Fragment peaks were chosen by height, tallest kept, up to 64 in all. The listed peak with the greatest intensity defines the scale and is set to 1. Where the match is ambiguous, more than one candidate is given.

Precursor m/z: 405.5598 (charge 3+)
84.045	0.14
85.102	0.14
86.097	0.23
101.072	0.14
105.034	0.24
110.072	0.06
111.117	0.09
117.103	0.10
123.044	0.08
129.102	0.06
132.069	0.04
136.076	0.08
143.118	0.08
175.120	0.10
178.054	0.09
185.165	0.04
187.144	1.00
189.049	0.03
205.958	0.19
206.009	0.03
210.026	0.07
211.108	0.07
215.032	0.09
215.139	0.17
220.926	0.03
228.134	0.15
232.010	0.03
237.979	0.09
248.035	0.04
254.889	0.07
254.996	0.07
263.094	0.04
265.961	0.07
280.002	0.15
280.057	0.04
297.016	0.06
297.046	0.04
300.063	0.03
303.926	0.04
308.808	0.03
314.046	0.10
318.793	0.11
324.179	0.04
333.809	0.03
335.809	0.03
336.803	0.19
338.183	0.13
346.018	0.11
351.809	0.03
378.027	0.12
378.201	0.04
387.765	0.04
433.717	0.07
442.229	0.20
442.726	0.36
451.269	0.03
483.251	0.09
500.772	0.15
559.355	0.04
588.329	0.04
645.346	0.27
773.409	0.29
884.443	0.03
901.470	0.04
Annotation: 175.120: y1; 338.183: y2; 451.269: y3; 588.329: y4; 645.346: y5; 773.409: y6; 901.470: y7; 500.772: y8^2; 215.139: b2; 884.443: y7-17; 442.726: y7-17^2; 187.144: a2; 228.134: VQ internal; 84.045: imm(Q-17); 86.097: imm(L/I); 101.072: imm(Q); 110.072: imm(H); 136.076: imm(Y)
Best hit: TLVQQGHIYR
Conf.: 99%
Other contenders: -
Elemental formula: C54H87N17O15
Monoisotopic mass: 1213.6568 Da
Intensity explained: 49%
Bond coverage: 8 of 9
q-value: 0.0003
Neutral mass: 1213.658 Da
Order taken from the database: T1-L2

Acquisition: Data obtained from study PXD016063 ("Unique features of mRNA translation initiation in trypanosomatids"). Organisms in this study: Leishmania tarentolae and Trypanosoma cruzi strain CL Brener. Proteins were proteolysed with trypsin. MS/MS acquired on Q Exactive.